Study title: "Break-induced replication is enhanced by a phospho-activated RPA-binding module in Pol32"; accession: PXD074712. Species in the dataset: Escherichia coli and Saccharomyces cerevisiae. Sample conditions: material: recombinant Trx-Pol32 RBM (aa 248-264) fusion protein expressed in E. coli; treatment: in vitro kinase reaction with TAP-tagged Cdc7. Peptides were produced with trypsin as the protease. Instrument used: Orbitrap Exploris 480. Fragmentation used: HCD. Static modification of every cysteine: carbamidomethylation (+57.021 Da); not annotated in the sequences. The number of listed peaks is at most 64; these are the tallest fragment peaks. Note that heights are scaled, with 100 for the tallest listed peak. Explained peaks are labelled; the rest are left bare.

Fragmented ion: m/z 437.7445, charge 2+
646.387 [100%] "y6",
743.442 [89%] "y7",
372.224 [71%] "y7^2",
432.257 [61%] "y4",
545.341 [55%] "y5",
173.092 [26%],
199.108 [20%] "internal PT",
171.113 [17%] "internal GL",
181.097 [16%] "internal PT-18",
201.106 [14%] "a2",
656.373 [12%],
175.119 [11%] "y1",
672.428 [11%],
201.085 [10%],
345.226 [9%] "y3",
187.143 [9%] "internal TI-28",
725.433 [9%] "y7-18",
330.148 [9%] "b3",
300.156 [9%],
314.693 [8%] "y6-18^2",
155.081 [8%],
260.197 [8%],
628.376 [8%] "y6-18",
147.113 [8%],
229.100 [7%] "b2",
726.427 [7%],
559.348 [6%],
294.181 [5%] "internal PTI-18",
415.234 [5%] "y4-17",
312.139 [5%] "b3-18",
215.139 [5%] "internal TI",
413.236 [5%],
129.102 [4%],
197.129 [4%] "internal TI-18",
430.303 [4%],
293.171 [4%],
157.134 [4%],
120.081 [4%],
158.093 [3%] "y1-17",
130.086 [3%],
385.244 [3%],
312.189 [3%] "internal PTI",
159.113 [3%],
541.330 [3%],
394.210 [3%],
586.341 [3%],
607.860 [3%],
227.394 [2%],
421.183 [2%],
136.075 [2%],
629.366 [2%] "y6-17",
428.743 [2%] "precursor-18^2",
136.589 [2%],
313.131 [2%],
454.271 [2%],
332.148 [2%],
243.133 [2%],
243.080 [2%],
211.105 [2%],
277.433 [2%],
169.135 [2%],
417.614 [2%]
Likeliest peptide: MPTISGLR
Certainty: almost certain
PTMs: none | Formula: C37H67N11O11S | Precursor mass error: +0.3 ppm | Cleavages seen: 6 of 7 | Source protein: Glutamine--tRNA ligase (glnS, Q8X9H8) | Protein positions: 291-298 | Protein's organism: Escherichia coli | Order not shown by the fragments: G6-L7